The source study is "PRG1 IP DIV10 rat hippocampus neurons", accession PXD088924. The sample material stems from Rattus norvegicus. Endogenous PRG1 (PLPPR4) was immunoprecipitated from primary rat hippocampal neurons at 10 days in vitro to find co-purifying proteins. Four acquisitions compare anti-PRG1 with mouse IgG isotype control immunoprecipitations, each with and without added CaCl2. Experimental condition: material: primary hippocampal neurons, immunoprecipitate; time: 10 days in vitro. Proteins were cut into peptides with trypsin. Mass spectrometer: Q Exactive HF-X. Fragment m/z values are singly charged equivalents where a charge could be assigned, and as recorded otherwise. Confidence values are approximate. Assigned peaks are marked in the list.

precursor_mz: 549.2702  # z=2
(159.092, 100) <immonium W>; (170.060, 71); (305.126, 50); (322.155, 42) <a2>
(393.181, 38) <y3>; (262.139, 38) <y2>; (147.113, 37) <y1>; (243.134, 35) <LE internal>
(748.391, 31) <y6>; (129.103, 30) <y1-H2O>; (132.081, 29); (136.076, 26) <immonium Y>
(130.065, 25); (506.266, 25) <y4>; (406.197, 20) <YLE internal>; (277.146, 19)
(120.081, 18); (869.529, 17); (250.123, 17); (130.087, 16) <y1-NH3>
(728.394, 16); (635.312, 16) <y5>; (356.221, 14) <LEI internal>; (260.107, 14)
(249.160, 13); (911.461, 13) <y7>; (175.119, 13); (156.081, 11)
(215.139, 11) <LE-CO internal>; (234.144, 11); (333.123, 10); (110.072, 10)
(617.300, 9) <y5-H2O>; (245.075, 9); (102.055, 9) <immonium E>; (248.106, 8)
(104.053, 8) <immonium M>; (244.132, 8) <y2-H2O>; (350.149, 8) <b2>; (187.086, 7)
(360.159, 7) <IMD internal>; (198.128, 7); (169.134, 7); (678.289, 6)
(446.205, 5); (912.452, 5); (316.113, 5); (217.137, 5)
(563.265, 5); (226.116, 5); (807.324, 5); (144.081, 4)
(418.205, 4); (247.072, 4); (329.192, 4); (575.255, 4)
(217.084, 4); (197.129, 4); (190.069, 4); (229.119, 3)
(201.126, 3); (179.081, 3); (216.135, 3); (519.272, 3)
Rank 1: WYLEIMDK
Reliability: 99%
Mods: none | Molecular formula: C52H76N10O14S | Mass error: -0.4 ppm | Matched intensity: 53% | Protein match: Zinc finger protein 512 (Zfp512, A0A8I6A0X6) | Residues: 162-169 | Observed mass: 1096.526 Da